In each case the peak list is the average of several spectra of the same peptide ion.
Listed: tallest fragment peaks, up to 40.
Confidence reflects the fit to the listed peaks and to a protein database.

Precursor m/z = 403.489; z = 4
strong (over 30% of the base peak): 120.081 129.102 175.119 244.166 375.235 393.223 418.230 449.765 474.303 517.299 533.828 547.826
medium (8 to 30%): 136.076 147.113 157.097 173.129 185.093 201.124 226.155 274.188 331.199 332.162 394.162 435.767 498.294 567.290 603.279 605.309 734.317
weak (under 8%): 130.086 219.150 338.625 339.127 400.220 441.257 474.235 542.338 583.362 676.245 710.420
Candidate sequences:
1. NRSASIRIPVVSSPK, very high
Mods: none
Formula: C69H123N23O21
Monoisotopic mass: 1609.9264 Da
Intensity explained: 54%
Cleavages seen: 8 of 14
Source protein: Glutamine synthetase (glnA, P0A9C5)
Annotated peaks:
y1	147.113
y2	244.166
y3	331.199
y4	418.230
y5	517.299
b7^2	393.223
b8^2	449.765
b9^2	498.294
b10^2	547.826
y1-18	129.102
y1-17	130.086
y2-18	226.155
y3-18^2	157.097
y4-18	400.220
internal SI-28	173.129
internal SP	185.093
internal SI	201.124

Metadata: The sample material stems from Escherichia coli. The data were collected using HCD fragmentation.